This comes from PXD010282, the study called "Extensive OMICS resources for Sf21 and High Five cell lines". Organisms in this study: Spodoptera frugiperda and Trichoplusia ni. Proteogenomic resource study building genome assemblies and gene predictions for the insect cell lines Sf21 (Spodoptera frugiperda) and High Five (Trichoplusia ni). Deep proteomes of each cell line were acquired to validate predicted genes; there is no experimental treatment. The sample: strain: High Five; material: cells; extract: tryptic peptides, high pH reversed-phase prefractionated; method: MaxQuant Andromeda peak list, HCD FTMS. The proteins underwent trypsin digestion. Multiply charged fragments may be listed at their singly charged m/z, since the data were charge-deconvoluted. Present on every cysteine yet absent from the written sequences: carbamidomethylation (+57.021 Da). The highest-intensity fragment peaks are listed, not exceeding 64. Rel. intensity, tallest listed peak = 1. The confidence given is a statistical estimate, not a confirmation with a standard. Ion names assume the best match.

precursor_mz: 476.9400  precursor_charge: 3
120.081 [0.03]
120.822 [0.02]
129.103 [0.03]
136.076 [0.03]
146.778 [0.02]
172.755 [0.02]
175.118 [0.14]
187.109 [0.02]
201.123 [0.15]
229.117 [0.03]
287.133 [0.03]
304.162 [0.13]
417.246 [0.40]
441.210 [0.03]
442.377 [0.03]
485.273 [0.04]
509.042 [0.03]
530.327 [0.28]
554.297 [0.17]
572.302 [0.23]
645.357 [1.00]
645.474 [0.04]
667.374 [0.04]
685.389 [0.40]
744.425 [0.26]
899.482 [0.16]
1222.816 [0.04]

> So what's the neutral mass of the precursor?
The value is 1427.798 Da, the product of (m/z − 1.00728) and 3.

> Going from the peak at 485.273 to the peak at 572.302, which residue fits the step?
A gap of 87.029 fits serine (S), residue mass 87.032.

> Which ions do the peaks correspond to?
y1 = 175.118, internal-IS = 201.123, internal-DL = 229.117, y2-NH3 = 287.133, y2 = 304.162, y3 = 417.246, b4 = 485.273, y4 = 530.327, b5-H2O = 554.297, b5 = 572.302, y5 = 645.357, b6-H2O = 667.374, b6 = 685.389, y6 = 744.425, b8 = 899.482

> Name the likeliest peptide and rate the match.
KNEISLVDLIER - 99%